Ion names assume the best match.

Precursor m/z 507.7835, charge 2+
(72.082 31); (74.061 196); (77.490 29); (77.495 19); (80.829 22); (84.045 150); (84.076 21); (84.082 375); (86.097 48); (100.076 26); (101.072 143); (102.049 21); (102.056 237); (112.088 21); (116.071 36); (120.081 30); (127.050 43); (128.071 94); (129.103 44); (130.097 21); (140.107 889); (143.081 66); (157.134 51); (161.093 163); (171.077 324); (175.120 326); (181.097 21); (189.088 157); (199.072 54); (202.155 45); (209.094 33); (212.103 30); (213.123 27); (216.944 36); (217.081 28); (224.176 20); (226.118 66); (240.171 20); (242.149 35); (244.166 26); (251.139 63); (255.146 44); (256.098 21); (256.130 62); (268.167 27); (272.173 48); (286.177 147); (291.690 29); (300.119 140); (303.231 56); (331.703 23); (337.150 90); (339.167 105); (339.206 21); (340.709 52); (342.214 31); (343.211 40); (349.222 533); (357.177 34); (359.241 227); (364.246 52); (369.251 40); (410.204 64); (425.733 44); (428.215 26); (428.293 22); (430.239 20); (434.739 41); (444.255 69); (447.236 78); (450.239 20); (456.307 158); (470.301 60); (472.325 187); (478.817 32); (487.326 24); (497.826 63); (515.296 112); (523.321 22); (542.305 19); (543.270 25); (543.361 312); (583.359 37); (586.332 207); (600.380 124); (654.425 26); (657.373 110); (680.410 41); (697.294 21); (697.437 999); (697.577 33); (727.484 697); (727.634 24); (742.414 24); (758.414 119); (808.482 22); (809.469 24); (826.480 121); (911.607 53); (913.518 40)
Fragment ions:
y_1 +R 175.120
y_2 +K[+56.0262] 359.241
y_3 +L 472.325
y_4 +Q 600.380
y_5 +P 697.437
y_5^2+ 349.222
y_6 +E 826.480
y_7 +S 913.518
b_2 +TS 189.088
y_2-NH3 342.214
y_4-NH3 583.359
y_5-NH3 680.410
y_5-NH3^2+ 340.709
b_2-H2O 171.077
b_3-H2O 300.119
a_1 74.061
a_2 161.093
internal PQL 339.206
internal PQLK[+56.0262] 523.321
imm(E-H2O) 84.045
imm(L/I) 86.097
imm(Q) 101.072
imm(E) 102.056
imm(R-NH3) 112.088
Match: TSEPQLK[+56.0262]R, high, 90%
Mods: propionylation on K7; Elemental formula: C43H75N13O15; Calculated monoisotopic mass: 1013.5506 Da; Mass error: +1.9 ppm; Bond coverage: 7 of 7; Source protein: Uncharacterized protein C11orf98 (C11orf98, E9PRG8); Position in protein: 97-104; Protein's organism: Homo sapiens; Stretches of unproven order: none

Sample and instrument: Sample species: Homo sapiens. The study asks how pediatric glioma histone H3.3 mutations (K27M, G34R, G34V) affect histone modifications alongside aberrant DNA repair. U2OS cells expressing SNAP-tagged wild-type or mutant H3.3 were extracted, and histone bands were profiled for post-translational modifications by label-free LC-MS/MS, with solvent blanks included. Conditions of this sample: strain: U2OS; material: cells (histone gel bands from total extract). Peptides were produced with trypsin as the protease. Instrument: Q Exactive HF, HCD.